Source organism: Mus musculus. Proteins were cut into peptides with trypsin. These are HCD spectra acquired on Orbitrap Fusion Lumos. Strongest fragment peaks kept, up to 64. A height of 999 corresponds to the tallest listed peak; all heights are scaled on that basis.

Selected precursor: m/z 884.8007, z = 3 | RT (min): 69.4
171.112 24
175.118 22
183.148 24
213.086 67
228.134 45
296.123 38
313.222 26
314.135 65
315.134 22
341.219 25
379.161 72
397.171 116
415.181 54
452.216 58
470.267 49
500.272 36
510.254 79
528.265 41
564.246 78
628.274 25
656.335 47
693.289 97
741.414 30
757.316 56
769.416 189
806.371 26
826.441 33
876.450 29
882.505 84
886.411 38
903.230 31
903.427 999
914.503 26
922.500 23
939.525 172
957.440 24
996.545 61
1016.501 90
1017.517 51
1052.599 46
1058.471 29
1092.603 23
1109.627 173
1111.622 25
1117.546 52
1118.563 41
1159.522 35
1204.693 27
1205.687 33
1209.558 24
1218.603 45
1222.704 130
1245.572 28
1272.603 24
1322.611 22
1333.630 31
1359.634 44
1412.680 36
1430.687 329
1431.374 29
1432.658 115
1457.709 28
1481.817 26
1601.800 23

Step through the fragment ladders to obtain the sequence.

The precursor at m/z 884.8007 with charge 3+ has a neutral mass of 2651.380 Da.

y series (read from the C-terminus; start 19.018, water plus a proton):
y? 564.246: +545.228 = a gap, not read here
y? 693.289: +129.043 = E
y? 806.371: +113.082 = L/I
y? 903.427: +97.056 = P
y? 1016.501: +113.074 = L/I
y? 1117.546: +101.045 = T
y? 1218.603: +101.057 = T
y? 1333.630: +115.027 = D
y? 1430.687: +97.057 = P
Difference between MH+ and the last y ion: 1221.70 = a gap, not read here

Reading the b ions from the N-terminus, with a proton (1.007) as the start:
b? 656.335: +655.328 = a gap, not read here
b? 769.416: +113.081 = L/I
b? 882.505: +113.089 = L/I
b? 939.525: +57.020 = G
b? 1052.599: +113.074 = L/I
b? 1109.627: +57.028 = G
b? 1222.704: +113.077 = L/I

Sequence with mass gaps: [655.328 Da]LLGLGLPDTTLPLE[545.228 Da]. L is written for L/I.

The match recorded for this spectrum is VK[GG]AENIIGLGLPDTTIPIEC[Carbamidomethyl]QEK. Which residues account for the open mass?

Gap 655.328 -> VK[GG]AEN (655.329)
Gap 545.228 -> C[Carbamidomethyl]QEK (545.227)
The whole peptide comes to 2651.384 Da, against 2651.380 measured.

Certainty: 99%
Peak assignments: 171.11 int. IG | 213.09 int. PD | 228.13 int. NI | 296.12 int. PDT-H2O | 314.14 int. PDT | 341.22 int. NII | 415.18 int. PDTT | 452.22 y7^2 | 470.27 b8^2 | 528.27 int. PDTTI | 564.25 y4 | 628.27 int. PIEC[Carbamidomethyl]Q | 656.34 b5 | 693.29 y5 | 757.32 int. PIEC[Carbamidomethyl]QE | 769.42 b6 | 806.37 y6 | 882.51 b7 | 886.41 y7-NH3 | 903.43 y7 | 922.50 b8-NH3 | 939.53 b8 | 1016.50 y8 | 1052.60 b9 | 1092.60 b10-NH3 | 1109.63 b10 | 1117.55 y9 | 1204.69 b11-H2O | 1205.69 b11-NH3 | 1218.60 y10 | 1222.70 b11 | 1333.63 y11 | 1412.68 y12-H2O | 1430.69 y12